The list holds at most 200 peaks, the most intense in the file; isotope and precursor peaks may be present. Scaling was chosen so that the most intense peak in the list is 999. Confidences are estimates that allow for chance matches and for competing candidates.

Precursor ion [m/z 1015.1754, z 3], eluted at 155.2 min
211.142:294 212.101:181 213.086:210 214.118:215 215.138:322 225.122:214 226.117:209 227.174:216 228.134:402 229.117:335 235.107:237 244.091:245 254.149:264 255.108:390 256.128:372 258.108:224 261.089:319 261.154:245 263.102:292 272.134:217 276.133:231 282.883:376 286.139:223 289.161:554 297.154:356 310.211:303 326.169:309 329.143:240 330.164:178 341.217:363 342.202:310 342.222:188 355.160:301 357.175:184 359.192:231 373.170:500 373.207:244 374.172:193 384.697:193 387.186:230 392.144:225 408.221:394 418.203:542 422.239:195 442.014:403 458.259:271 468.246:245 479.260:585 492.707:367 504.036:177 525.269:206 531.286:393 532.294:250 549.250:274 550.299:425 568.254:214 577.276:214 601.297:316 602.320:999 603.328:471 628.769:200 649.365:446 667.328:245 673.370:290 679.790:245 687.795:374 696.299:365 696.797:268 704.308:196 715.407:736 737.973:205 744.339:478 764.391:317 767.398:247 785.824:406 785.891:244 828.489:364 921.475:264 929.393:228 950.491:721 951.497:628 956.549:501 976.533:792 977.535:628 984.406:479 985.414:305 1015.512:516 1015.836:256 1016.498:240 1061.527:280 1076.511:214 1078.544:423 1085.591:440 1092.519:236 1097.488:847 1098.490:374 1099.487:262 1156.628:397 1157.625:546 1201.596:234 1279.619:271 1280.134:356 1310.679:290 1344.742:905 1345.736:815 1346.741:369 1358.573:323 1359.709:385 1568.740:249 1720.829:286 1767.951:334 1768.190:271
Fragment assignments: 261.154 = y2 | 355.160 = b4-18 | 373.170 = b4 | 374.172 = b4 13C | 408.221 = y3 | 468.246 = b5-18 | 479.260 = y4 | 550.299 = y5 | 649.365 = y6 | 764.391 = y7 | 950.491 = y9 | 951.497 = y9 13C | 1061.527 = y10-17 | 1078.544 = y10 | 1279.619 = y22(2+) | 1310.679 = b12-18 | 1568.740 = y14
Potential peptides:
- VGTDILEEEITKFEDFVQSVDVAAFNK 0.90
Modified residues: none | Molecular formula: C137H211N31O47 | Precursor error: -1.0 ppm | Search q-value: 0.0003 | Species: Sparus aurata

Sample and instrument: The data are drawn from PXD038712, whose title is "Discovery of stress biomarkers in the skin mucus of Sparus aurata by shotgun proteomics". The sample was taken from Sparus aurata. Sample conditions: material: skin mucus; treatment: hypoxia. Protein cleavage by trypsin. What were the spectra measured on? Q Exactive.